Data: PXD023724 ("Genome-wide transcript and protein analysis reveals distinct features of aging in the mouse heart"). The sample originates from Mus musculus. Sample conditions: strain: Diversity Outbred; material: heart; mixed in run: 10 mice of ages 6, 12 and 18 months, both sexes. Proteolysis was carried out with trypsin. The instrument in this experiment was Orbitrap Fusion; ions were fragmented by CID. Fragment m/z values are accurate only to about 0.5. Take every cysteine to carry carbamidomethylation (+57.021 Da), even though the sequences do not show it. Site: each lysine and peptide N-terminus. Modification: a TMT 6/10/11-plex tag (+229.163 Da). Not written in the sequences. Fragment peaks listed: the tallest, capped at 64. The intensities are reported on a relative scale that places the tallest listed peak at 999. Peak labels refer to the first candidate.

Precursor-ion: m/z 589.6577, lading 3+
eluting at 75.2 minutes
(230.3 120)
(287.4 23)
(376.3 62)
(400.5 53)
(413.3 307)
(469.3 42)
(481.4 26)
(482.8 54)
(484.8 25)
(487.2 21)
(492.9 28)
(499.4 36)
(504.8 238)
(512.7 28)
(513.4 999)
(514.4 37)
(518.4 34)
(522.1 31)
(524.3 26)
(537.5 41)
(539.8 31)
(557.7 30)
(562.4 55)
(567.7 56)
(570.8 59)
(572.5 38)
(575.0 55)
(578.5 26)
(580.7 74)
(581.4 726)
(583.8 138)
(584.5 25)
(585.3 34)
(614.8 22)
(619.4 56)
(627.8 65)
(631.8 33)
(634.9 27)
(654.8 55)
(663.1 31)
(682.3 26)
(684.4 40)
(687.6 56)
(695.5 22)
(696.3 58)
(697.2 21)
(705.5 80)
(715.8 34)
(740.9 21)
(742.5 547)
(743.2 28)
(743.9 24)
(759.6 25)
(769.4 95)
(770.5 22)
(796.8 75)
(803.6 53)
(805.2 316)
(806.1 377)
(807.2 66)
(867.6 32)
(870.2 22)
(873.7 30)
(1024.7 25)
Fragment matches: 287.4 = b1+, 376.3 = y1+, 400.5 = b2+, 481.4 = b3-H2O+, 499.4 = b3+, 504.8 = y7-NH3++ or y7-H2O++, 513.4 = y7++, 570.8 = y8++, 583.8 = p-H2O+++, 619.4 = y3+, 634.9 = y9++, 684.4 = y10++, 742.5 = b5+, 803.6 = y5+
Top hit: GLVQDAEAINEK plus a sodium ion in place of a proton (+21.982 Da), site not determined - 0.90
From protein: Laminin subunit alpha-2 (Lama2, Q60675) | Residues: 1680-1691 | Organism: Mus musculus | Measured neutral mass: 1765.951 Da